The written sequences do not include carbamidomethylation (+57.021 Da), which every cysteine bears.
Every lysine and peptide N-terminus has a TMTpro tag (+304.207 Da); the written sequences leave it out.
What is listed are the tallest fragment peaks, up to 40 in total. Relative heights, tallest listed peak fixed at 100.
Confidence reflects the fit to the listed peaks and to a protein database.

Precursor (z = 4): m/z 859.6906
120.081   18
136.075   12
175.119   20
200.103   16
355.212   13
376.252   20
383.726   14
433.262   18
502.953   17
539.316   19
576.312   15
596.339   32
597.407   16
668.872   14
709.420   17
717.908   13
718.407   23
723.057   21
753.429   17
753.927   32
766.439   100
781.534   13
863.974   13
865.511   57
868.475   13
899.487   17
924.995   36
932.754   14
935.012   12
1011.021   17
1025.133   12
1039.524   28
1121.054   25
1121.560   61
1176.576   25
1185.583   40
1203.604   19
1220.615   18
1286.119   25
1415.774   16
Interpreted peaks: imm. F 120.08, imm. Y 136.08, y1 175.12, internal-AQ 200.10, b1 376.25, b2 539.32, b3 596.34, y5 597.41, b4 709.42, b5 766.44, y7 781.53, b6 865.51, y15^2+ 925.00, y17^2+ 1011.02, y18^2+ 1039.52, y19^2+ 1121.05, y19^2+ 13C 1121.56, y20-NH3^2+ 1176.58, y21^2+ 1220.62, y22^2+ 1286.12, y12 1415.77
Potential peptides:
1. AYGLGVMAQYGGDNYRPFCTEALPLLVR, probability 99%
Precursor mass error: -3.1 ppm
Intensity explained: 64%
Bonds covered: 15 of 27
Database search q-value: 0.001
From protein: Importin-5 (IPO5, O00410)
Residues: 926-953
Residues whose order the peaks leave open: A8-Q9, G12-D13, N14-R16, P17-E21, A22-L23, P24-V27

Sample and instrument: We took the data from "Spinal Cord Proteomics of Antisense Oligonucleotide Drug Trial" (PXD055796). In terms of species, the sample is from Homo sapiens. The proteins had been digested by trypsin. Tandem mass spectra were obtained on Orbitrap Astral by means of HCD fragmentation.